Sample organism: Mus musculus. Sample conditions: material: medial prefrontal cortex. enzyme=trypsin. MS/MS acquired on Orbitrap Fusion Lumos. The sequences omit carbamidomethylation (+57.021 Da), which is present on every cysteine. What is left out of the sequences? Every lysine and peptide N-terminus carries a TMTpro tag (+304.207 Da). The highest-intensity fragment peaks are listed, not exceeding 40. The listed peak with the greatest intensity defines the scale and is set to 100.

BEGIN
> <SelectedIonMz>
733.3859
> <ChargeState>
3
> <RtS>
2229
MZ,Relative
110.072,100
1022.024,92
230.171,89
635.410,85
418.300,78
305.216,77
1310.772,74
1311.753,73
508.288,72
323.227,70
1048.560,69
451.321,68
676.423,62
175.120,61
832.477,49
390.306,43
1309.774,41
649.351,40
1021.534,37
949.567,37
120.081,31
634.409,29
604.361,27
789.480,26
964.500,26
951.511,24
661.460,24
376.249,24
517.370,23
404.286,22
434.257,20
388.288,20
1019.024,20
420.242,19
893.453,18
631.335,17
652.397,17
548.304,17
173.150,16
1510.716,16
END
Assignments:
y1 +R 175.120
y4 +SFV 508.288
y8 964.500
y13 1510.716
b1 +V 404.286
immonium F 120.081
whole tag 305.216
Sequence: VQRPCTSTPMIDSFVR
How sure: fairly confident, 90%
Not ruled out: n/a
Formula: C88[13C]7H157N25[15N]2O28S2; Explained intensity: 17%; Cleavages seen: 5 of 15; Neutral mass: 2197.136 Da; Residues the ladder does not order: Q2-R3, P4-T8, P9-D12, S13-V15